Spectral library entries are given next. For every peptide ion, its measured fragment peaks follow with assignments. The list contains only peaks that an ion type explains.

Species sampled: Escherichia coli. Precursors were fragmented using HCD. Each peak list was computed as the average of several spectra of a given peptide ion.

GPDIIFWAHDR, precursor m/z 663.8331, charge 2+
(110.0718 : 217) <imm H>
(120.0812 : 400) <imm F>
(127.0869 : 113) <a2>
(155.0817 : 85) <b2>
(159.0919 : 1000) <imm W>
(175.1192 : 266) <y1>
(270.1085 : 409) <b3>
(355.1985 : 260) <a4>
(383.1930 : 158) <b4>
(498.2421 : 112) <y4>
(684.3213 : 184) <y5>
(831.3918 : 346) <y6>
(944.4742 : 221) <y7>
Estimated confidence: confident

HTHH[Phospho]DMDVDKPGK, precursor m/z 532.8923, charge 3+
(110.0717 : 1000) <imm H>
(129.1025 : 718) <y1-H2O>
(130.0866 : 171) <y1-NH3>
(147.1129 : 277) <y1>
(204.1345 : 109) <y2>
(239.1139 : 161) <b2>
(283.1764 : 107) <y3-H2O>
(301.1870 : 373) <y3>
(376.1725 : 95) <b3>
(429.2821 : 73) <y4>
(494.2301 : 142) <y9-NH3++>
(500.2332 : 282) <parent-H3PO4+++>
Estimated confidence: confident